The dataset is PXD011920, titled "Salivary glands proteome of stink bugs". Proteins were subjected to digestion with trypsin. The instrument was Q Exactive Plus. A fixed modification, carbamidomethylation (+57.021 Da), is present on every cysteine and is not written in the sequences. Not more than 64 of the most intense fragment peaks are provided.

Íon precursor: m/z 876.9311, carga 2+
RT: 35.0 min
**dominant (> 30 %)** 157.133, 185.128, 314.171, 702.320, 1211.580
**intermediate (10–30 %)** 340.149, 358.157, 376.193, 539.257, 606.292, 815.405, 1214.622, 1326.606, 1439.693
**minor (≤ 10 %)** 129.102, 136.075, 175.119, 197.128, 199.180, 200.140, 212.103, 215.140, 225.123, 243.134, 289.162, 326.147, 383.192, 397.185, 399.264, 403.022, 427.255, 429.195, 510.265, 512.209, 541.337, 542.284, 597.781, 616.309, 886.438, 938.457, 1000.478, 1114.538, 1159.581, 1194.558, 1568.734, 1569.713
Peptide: AIELDPNNAIYYSNR
P(correct): 0.99
PTMs: none | Error: -0.1 ppm | Observed mass: 1751.848 Da
Assignments:
  136.08 imm(Y)
  157.13 a2
  175.12 y1
  185.13 b2
  212.10 int. PN
  215.14 int. IE-CO
  225.12 int. IE-H2O
  243.13 int. IE
  289.16 y2
  314.17 b3
  326.15 int. PNN
  376.19 y3
  397.19 int. PNNA
  427.26 b4
  510.27 int. PNNAI
  539.26 y4
  542.28 b5
  597.78 y10-NH3²⁺
  606.29 y10²⁺
  702.32 y5
  815.41 y6
  886.44 y7
  938.46 b9
  1000.48 y8
  1194.56 y10-NH3
  1211.58 y10
  1326.61 y11
  1439.69 y12
  1568.73 y13